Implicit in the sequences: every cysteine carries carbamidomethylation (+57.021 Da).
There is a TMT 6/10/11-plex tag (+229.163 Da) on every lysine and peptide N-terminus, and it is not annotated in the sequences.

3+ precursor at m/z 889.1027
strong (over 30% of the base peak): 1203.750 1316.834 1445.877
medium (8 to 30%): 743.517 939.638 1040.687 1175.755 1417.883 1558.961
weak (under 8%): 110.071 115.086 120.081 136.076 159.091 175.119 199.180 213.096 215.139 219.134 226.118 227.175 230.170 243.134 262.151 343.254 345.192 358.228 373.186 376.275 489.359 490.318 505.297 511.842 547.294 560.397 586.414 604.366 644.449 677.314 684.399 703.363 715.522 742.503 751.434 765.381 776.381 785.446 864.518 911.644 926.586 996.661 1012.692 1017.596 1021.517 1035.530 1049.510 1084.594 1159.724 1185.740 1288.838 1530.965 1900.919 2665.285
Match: QMFEPVSCTFTYLLGDRESR [0.90]
Formula: C114[13C]4H182N29[15N]O36S2 | Monoisotopic mass: 2664.2879 Da | Backbone bonds with an ion: 5 of 19 | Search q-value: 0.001 | Species: Homo sapiens | Precursor neutral mass: 2664.286 Da
Peak annotations: 120.081 immonium F, 136.076 immonium Y, 175.119 y1, 230.170 tag ion, 262.151 y2, 358.228 b1, 373.186 y3-H2O, 547.294 y4, 765.381 b4, 1900.919 y16, 2665.285 parent

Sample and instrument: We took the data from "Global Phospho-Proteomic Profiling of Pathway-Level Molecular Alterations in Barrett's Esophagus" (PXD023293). Organism(s): Homo sapiens. Experimental condition: material: esophageal biopsy; multiplexed: Barrett's esophagus, paired adjacent normal and non-Barrett's control biopsies. Proteolysis: trypsin. What were the spectra measured on? Q Exactive HF-X. The peak lists were processed by MaxQuant, which moves fragments of known charge to their 1+ m/z.